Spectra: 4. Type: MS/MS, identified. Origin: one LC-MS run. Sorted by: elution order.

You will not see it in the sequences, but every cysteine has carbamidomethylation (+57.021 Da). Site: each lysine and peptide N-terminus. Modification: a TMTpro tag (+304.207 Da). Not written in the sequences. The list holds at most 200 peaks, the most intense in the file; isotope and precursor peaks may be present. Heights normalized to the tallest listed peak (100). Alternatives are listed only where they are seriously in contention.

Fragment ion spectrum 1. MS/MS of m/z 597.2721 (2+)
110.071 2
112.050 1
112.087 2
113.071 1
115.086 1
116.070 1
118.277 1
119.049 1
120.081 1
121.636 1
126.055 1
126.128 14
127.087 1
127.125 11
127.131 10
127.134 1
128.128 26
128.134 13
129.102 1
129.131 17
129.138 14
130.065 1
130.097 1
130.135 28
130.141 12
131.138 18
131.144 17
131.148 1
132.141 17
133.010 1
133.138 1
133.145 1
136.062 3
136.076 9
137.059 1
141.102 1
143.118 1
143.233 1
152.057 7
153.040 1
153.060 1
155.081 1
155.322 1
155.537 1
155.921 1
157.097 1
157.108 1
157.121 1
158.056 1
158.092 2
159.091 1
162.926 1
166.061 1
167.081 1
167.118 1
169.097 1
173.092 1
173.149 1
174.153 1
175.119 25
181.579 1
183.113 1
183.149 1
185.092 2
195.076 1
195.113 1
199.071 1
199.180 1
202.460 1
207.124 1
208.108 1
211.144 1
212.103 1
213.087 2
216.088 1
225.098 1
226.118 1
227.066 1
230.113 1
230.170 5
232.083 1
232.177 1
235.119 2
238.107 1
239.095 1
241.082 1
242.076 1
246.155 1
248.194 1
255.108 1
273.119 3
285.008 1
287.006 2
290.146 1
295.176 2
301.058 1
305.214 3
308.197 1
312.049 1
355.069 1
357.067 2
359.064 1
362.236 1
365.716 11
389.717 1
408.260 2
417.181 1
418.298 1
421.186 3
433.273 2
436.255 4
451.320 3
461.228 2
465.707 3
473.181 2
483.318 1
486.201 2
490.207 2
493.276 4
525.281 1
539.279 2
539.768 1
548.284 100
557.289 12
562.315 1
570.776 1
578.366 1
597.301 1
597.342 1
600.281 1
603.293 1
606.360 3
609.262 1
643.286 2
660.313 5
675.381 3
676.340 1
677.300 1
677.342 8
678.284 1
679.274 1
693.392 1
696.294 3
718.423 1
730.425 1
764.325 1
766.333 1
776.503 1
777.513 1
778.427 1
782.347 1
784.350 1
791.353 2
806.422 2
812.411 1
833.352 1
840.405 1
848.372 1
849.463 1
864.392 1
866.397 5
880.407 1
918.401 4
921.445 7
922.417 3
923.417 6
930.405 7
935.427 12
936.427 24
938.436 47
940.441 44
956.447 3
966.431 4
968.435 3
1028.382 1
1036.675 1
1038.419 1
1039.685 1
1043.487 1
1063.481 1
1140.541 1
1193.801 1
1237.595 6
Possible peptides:
1. MGLS[+79.9663]MDR: 0.99
Observed mass: 1192.530 Da
Explained peaks: 548.284 parent-H3PO4^2, 130.135 reporter, 128.128 reporter, 175.119 y(1), 131.138 reporter, 132.141 reporter, 131.144 reporter, 129.131 reporter, 129.138 reporter, 126.128 reporter, 128.134 reporter, 130.141 reporter, 127.125 reporter, 127.131 reporter, 921.445 b(6)-H3PO4, 660.313 y(6)-H3PO4, 436.255 b(1), 493.276 b(2), 421.186 y(3), 305.214 cleaved tag, 606.360 b(3), 675.381 b(4)-H3PO4, 273.119 y(2)-NH3, 158.092 y(1)-NH3, 806.422 b(5)-H3PO4, 490.207 y(4)-H3PO4, 408.260 a(1), 112.087 imm R-NH3, 578.366 a(3), 290.146 y(2), 603.293 y(5)-H3PO4, 157.108 y(1)-H2O, 133.145 reporter, 131.148 reporter, 127.134 reporter, 133.138 reporter

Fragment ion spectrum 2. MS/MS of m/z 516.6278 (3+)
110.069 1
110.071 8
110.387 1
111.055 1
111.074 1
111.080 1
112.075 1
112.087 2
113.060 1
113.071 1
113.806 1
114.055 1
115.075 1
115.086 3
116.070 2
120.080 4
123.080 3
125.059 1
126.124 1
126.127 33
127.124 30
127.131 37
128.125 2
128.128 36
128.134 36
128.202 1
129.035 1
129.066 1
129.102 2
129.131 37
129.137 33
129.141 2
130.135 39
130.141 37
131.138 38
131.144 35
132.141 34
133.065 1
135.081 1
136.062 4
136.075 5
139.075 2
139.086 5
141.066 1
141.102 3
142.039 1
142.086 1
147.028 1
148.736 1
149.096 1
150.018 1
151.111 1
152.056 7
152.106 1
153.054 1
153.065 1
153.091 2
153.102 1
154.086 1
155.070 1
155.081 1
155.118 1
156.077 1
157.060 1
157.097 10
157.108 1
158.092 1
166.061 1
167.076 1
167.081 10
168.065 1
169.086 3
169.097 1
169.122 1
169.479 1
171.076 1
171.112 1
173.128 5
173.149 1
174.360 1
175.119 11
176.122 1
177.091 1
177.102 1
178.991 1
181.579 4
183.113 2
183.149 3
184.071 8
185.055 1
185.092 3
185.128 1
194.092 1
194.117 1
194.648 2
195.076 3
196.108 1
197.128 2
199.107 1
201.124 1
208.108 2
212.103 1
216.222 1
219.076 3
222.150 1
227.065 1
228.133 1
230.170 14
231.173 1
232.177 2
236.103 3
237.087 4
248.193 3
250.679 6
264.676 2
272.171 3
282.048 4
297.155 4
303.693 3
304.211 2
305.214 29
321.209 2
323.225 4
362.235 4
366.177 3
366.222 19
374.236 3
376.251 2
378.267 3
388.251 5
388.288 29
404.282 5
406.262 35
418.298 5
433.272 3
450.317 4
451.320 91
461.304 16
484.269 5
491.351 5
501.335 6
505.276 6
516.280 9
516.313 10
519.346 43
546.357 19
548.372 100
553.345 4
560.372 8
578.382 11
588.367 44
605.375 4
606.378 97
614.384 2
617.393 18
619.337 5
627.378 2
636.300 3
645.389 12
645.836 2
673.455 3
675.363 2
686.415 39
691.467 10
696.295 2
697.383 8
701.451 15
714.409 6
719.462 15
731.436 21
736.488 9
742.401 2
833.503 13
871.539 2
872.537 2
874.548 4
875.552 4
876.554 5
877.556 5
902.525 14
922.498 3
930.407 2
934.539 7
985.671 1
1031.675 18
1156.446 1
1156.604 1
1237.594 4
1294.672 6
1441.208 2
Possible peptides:
1. TISINS[+79.9663]PK: 0.99
Organism: Mus musculus
Observed mass: 1546.862 Da
Explained peaks: 548.372 y(2), 606.378 b(3), 451.320 y(1), 588.367 b(3)-H2O, 519.346 b(2), 130.135 reporter, 131.138 reporter, 130.141 reporter, 127.131 reporter, 129.131 reporter, 128.134 reporter, 128.128 reporter, 131.144 reporter, 406.262 b(1), 132.141 reporter, 129.137 reporter, 126.127 reporter, 127.124 reporter, 305.214 cleaved tag, 731.436 y(4)-H3PO4, 366.222 y(4)-H3PO4^2, 617.393 y(3)-H3PO4, 701.451 b(4)-H2O, 719.462 b(4), 902.525 b(6)-H3PO4, 833.503 b(5), 578.382 a(3), 691.467 a(4), 501.335 b(2)-H2O, 491.351 a(2), 173.128 internal IS-CO, 282.048 internal NS[+79.9663], 378.267 a(1), 128.125 reporter, 183.113 internal IS-H2O, 129.141 reporter, 201.124 internal IS, 228.133 internal IN, 126.124 reporter

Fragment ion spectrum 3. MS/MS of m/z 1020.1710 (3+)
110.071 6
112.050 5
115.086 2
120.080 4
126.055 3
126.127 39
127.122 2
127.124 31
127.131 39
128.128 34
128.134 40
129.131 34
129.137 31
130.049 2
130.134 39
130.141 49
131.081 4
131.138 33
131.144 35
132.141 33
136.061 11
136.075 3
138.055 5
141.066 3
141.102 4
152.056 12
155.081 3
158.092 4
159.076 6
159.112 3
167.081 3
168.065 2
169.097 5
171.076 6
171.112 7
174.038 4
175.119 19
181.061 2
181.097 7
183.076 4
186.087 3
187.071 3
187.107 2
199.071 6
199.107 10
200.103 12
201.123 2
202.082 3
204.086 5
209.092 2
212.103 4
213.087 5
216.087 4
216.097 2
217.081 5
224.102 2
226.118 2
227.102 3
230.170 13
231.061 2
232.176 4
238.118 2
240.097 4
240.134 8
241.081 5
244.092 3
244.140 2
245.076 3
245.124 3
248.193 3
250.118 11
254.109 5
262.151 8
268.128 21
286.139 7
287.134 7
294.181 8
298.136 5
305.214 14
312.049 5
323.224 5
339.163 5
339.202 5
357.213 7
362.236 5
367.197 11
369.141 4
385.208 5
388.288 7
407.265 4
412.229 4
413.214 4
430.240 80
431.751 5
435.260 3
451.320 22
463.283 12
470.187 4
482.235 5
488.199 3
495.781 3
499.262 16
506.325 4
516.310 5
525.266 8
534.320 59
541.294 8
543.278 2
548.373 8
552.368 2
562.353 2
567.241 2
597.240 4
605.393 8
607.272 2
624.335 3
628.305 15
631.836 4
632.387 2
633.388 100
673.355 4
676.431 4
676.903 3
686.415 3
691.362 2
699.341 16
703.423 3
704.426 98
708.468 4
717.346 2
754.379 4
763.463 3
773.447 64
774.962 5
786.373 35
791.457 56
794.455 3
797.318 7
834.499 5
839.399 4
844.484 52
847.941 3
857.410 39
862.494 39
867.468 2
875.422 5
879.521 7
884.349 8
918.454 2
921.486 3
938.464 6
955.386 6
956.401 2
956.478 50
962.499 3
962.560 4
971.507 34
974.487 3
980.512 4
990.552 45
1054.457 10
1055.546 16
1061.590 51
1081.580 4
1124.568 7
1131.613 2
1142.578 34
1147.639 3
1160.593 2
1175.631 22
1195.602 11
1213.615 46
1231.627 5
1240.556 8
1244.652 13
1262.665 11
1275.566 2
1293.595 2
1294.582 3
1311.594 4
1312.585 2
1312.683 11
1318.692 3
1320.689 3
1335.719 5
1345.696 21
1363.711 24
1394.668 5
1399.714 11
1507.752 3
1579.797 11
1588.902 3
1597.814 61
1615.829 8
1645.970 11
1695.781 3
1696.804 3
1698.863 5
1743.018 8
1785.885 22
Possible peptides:
1. GTAVASAQANSTPTSVASVVASAES[+79.9663]PASR: 0.99
Organism: Mus musculus
Observed mass: 3057.491 Da
Explained peaks: 633.388 b(4), 704.426 b(5), 430.240 y(4), 773.447 b(6)-H2O, 1597.814 y(17)-H3PO4, 534.320 b(3), 791.457 b(6), 844.484 b(7)-H2O, 1061.590 b(9), 956.478 y(10)-H3PO4, 130.141 reporter, 1213.615 y(13)-H3PO4, 990.552 b(8), 128.134 reporter, 127.131 reporter, 130.134 reporter, 126.127 reporter, 862.494 b(7), 857.410 y(9)-H3PO4, 131.144 reporter, 786.373 y(8)-H3PO4, 128.128 reporter, 1142.578 y(12)-H3PO4, 129.131 reporter, 132.141 reporter, 131.138 reporter, 129.137 reporter, 127.124 reporter, 1363.711 b(12), 1785.885 y(19)-H3PO4, 1175.631 b(10), 268.128 internal STP-H2O, 1345.696 b(12)-H2O, 175.119 y(1), 699.341 y(7)-H3PO4, 1055.546 y(11)-H3PO4, 499.262 y(5)-H3PO4, 628.305 y(6)-H3PO4, 305.214 cleaved tag, 1244.652 b(11)-H2O, 200.103 internal AQ, 463.283 b(2), 1262.665 b(11), 1312.683 y(14)-H3PO4, 1399.714 y(15)-H3PO4, 1054.457 y(10), 199.107 internal TP, 262.151 y(2), 1240.556 y(12), 605.393 a(4), 884.349 y(8), 287.134 internal SAQ, 171.112 internal AV, 286.139 internal STP, 181.097 internal TP-H2O, 357.213 internal VASV, 797.318 y(7), 955.386 y(9), 159.076 internal AS, 362.236 b(1), 169.097 internal PA, 1335.719 a(12), 834.499 a(7), 385.208 internal PTSV, 1698.863 y(18)-H3PO4, 516.310 b(3)-H2O, 839.399 y(17)-H2O^2, 413.214 y(4)-NH3, 962.560 a(8), 141.102 internal PA-CO, 676.431 a(5), 412.229 y(4)-H2O, 597.240 y(5), 506.325 a(3), 131.081 internal AS-CO, 158.092 y(1)-NH3, 1311.594 y(13), 686.415 b(5)-H2O, 1147.639 a(10), 202.082 internal NS, 186.087 internal AN, 141.066 internal AS-H2O, 763.463 a(6), 245.124 y(2)-NH3, 1695.781 y(17), 159.112 internal SV-CO, 543.278 internal PTSVAS, 187.107 internal SV, 244.140 y(2)-H2O, 127.122 reporter

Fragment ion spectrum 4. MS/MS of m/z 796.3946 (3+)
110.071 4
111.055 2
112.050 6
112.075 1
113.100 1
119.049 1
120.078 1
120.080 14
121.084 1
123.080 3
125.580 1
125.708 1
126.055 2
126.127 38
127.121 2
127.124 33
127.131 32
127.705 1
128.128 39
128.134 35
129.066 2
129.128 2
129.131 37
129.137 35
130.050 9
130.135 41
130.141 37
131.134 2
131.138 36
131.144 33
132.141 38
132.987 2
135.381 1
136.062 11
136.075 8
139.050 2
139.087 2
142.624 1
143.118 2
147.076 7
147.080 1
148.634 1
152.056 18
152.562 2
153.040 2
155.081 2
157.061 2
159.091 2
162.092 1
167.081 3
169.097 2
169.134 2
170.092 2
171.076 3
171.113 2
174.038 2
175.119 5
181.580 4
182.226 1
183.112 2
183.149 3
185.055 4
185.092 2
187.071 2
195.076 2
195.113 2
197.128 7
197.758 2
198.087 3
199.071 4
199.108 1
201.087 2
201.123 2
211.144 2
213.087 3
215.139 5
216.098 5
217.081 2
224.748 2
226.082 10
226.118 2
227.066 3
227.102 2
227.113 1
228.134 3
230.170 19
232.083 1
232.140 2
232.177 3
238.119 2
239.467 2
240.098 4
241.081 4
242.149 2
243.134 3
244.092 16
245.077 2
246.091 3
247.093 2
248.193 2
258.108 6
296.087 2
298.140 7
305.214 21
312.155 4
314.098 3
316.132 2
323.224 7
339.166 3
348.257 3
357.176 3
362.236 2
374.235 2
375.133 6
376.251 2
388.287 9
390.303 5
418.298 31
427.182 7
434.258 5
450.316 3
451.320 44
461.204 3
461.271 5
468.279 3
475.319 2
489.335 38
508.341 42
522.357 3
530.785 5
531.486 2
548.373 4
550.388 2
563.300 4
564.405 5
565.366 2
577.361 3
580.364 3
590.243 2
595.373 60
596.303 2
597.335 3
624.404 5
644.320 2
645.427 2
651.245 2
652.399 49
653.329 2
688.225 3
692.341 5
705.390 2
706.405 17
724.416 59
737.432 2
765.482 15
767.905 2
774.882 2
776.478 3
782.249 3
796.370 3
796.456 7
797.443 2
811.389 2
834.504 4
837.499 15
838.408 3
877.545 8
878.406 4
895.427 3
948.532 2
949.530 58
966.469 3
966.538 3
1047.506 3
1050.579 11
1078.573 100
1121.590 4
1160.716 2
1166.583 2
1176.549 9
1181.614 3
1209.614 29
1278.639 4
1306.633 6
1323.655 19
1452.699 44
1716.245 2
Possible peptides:
1. LAYLS[+79.9663]DEMNEIESGK: 0.99
Organism: Mus musculus
Observed mass: 2386.162 Da
Explained peaks: 1078.573 b(7)-H3PO4, 595.373 y(3), 724.416 y(4), 949.530 b(6)-H3PO4, 652.399 b(3), 451.320 y(1), 1452.699 b(10)-H3PO4, 508.341 y(2), 130.135 reporter, 128.128 reporter, 489.335 b(2), 132.141 reporter, 126.127 reporter, 130.141 reporter, 129.131 reporter, 131.138 reporter, 129.137 reporter, 128.134 reporter, 131.144 reporter, 127.124 reporter, 127.131 reporter, 418.298 b(1), 1209.614 b(8)-H3PO4, 305.214 cleaved tag, 1323.655 b(9)-H3PO4, 706.405 y(4)-H2O, 244.092 internal NE, 765.482 b(4), 837.499 y(5), 226.082 internal NE-H2O, 1176.549 b(7), 136.075 imm Y, 375.133 internal EMN, 390.303 a(1), 216.098 internal NE-CO, 624.404 a(3), 215.139 internal EI-CO, 199.071 internal ES-H2O, 834.504 b(5)-H3PO4, 357.176 internal NEI, 227.066 internal DE-H2O, 246.091 internal MN, 243.134 internal EI, 1047.506 b(6), 966.538 y(6), 577.361 y(3)-H2O, 339.166 internal NEI-H2O, 948.532 y(6)-H2O, 129.128 reporter, 127.121 reporter, 245.077 internal DE, 217.081 internal ES, 131.134 reporter

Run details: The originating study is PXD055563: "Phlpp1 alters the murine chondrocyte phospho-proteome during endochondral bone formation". Sample species: Mus musculus. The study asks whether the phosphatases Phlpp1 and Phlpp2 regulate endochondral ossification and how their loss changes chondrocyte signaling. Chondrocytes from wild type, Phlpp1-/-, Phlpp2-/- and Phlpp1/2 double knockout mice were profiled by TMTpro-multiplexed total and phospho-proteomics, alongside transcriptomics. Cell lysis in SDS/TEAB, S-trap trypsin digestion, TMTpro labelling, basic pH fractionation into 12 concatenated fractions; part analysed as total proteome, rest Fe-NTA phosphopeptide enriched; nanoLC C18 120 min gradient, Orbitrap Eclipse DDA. Sample details: material: chondrocytes; extract: phosphopeptide enriched (Fe-NTA); fraction: 06. Proteins were subjected to digestion with trypsin.